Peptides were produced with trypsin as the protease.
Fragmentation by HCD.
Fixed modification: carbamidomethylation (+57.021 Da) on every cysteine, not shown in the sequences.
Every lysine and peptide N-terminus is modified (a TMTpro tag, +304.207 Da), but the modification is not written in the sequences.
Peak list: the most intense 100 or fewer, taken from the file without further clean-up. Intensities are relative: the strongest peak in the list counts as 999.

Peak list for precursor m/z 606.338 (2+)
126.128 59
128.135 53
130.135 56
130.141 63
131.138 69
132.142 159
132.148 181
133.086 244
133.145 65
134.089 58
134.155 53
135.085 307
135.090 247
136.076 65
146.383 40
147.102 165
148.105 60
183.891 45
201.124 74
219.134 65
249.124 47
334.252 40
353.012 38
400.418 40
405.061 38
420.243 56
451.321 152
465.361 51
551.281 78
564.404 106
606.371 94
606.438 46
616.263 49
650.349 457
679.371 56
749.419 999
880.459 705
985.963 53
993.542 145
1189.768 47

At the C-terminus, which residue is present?
The residue is serine (S).

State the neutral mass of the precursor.
In daltons, 1210.661, from (m/z − 1.00728) × 2.

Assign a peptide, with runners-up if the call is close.
1) DMVVMLLS [99%]

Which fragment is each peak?
mz,ion
219.134,y2
420.243,b1
551.281,b2
650.349,b3
749.419,b4
880.459,b5
993.542,b6
201.124,y2-H2O
126.128,reporter ion
128.135,reporter ion
130.135,reporter ion
130.141,reporter ion
131.138,reporter ion
132.142,reporter ion
132.148,reporter ion
133.145,reporter ion
134.155,reporter ion

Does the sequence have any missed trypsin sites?
No missed sites.

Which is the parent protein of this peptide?
Ryanodine receptor 1 (Ryr1, E9PZQ0), residues 4025 to 4032 (not unique: other genes encoding it, 2).